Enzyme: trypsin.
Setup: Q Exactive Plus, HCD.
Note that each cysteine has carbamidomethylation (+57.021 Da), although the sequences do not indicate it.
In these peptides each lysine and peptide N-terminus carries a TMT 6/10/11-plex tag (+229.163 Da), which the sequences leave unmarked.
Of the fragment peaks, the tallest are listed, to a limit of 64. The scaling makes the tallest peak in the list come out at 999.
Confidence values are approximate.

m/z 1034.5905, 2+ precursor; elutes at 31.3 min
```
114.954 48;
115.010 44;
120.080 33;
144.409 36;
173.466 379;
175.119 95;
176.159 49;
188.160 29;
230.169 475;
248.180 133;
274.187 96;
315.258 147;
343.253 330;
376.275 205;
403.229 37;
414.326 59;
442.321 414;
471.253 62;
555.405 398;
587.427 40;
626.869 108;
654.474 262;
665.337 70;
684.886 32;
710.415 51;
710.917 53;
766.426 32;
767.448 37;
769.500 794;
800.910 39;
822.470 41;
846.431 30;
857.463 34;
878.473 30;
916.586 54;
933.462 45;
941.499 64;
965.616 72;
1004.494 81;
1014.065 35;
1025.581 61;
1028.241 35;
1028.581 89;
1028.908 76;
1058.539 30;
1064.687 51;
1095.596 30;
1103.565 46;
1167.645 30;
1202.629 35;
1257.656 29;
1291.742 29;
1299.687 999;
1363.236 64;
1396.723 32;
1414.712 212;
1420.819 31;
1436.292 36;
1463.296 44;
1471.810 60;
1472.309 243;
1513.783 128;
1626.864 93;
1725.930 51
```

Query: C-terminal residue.
That is arginine (R).

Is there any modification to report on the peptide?
Nope.

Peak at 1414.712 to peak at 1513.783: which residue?
Here the gap is 99.071, a match for valine (V) with its residue mass of 99.068.

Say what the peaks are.
y1 = 175.119 | tag ion = 230.169 | y2 = 274.187 | a1 = 315.258 | b1 = 343.253 | y3 = 403.229 | a2 = 414.326 | b2 = 442.321 | b3 = 555.405 | b4 = 654.474 | b5 = 769.500 | y7 = 846.431 | y8 = 933.462 | b7 = 965.616 | y9 = 1004.494 | p-H2O^2 = 1025.581 | b8 = 1064.687 | y10 = 1103.565 | y11 = 1202.629 | y12 = 1299.687 | y13 = 1414.712 | y14 = 1513.783 | y15 = 1626.864 | y16 = 1725.930

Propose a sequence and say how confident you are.
LVLVDPVVASNVTEEVR
Probability correct: 0.99